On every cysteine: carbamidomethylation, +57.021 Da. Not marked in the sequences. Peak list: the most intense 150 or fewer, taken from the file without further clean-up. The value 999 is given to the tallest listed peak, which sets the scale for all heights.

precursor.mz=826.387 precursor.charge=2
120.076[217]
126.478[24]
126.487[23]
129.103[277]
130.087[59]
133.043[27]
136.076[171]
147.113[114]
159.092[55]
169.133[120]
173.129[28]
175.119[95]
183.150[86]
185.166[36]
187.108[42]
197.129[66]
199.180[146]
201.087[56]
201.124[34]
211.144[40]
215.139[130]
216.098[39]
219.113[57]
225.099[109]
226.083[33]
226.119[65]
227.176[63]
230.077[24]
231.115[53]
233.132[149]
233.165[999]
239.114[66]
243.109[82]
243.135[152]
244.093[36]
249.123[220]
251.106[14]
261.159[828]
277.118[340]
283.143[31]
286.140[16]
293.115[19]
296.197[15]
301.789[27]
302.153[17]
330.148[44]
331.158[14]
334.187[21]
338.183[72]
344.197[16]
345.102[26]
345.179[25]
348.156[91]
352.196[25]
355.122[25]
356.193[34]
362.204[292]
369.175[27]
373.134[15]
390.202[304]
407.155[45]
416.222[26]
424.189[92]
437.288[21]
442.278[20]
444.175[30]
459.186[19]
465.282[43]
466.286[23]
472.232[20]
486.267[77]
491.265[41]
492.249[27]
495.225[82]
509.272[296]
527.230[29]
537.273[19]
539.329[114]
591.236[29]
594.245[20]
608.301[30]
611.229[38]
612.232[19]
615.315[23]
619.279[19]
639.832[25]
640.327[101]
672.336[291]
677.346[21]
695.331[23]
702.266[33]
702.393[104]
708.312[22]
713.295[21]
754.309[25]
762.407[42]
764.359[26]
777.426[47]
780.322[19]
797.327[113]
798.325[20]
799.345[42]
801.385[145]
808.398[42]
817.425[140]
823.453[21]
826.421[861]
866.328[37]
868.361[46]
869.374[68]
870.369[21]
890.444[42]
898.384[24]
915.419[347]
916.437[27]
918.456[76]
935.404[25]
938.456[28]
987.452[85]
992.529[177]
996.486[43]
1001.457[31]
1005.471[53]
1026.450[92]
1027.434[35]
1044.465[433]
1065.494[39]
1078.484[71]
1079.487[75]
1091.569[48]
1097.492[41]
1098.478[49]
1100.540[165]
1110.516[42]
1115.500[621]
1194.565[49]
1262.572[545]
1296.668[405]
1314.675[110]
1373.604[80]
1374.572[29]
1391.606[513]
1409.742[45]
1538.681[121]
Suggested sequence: IFEFAENEYFTNK (confident, 99%)
PTMs: none | Molecular formula: C78H106N16O24 | Theoretical neutral mass: 1650.7566 Da | Matched intensity: 56% | Bond coverage: 12 of 12 | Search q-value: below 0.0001 | Protein: Nucleosome assembly protein (SMACR_04506, A0A8S9A309) | Residues: 324-336 | Protein's organism: Sordaria macrospora | Residues the ladder does not order: none
Assigned peaks:
- y1-H2O+, 129.103
- y1-NH3+, 130.087
- imm. Y, 136.076
- y1+, 147.113
- int(AE), 201.087
- int(TN), 216.098
- int(FA), 219.113
- int(EN-H2O), 226.083
- int(FT-H2O), 231.115
- a2+, 233.165
- int(EN), 244.093
- int(FT), 249.123
- b2+, 261.159
- int(FE), 277.118
- int(EY), 293.115
- int(EFA-H2O), 330.148
- y3-H2O+, 344.197
- y3-NH3+, 345.179
- int(EFA), 348.156
- int(ENE-H2O), 355.122
- y3+, 362.204
- int(ENE), 373.134
- b3+, 390.202
- int(NEY), 407.155
- int(FEF), 424.189
- int(AENE), 444.175
- y4-H2O+, 491.265
- y4-NH3+, 492.249
- int(FEFA), 495.225
- y4+, 509.272
- b4+, 537.273
- b5+, 608.301
- y5+, 672.336
- y6+, 801.385
- y7+, 915.419
- y8-H2O+, 1026.450
- y8-NH3+, 1027.434
- y8+, 1044.465
- y9-H2O+, 1097.492
- y9-NH3+, 1098.478
- y9+, 1115.500
- y10+, 1262.572
- b11-H2O+, 1373.604
- b11+, 1391.606
- y12+, 1538.681

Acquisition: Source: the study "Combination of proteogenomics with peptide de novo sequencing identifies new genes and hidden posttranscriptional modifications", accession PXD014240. Biological source: Sordaria macrospora. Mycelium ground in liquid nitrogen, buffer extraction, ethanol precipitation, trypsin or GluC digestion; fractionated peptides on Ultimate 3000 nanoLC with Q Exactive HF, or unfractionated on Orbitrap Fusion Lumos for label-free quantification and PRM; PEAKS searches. Sample conditions: strain: R19027 (wild type); genotype: wild type; genome: PRJNA391581; material: mycelium; time: 7 days; medium: BMM liquid medium; method: trypsin digestion, pH 8. Cleavage enzyme: trypsin.